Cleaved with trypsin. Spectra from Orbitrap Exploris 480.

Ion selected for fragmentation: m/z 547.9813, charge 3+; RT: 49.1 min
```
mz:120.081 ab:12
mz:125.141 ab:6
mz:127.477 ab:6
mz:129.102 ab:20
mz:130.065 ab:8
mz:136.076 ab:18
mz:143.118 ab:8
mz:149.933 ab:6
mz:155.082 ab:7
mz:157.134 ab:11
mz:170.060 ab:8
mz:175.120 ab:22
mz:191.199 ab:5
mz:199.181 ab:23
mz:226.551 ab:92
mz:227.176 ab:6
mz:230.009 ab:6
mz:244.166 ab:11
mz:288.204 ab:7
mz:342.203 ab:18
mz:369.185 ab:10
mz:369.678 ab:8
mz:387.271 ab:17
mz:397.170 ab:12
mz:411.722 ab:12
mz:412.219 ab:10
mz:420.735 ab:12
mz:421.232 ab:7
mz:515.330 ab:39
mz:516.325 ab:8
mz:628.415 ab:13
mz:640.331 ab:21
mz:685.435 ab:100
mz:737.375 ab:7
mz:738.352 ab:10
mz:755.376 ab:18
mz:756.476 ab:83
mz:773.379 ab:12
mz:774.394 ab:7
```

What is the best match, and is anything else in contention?
QATKDAGTIAGLQVLR
P(correct): 99%
Not ruled out: nothing close

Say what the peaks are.
175.120 (y1), 288.204 (y2), 387.271 (y3), 412.219 (b4-NH3), 515.330 (y4), 628.415 (y5), 685.435 (y6), 755.376 (b8-H2O), 756.476 (y7), 773.379 (b8)

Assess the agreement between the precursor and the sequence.
We calculate m/z 547.9809, so the error is +0.7 ppm.

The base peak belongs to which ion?
The signal at m/z 685.435 is annotated y6: the last 6 residues (GLQVLR), charge 1+.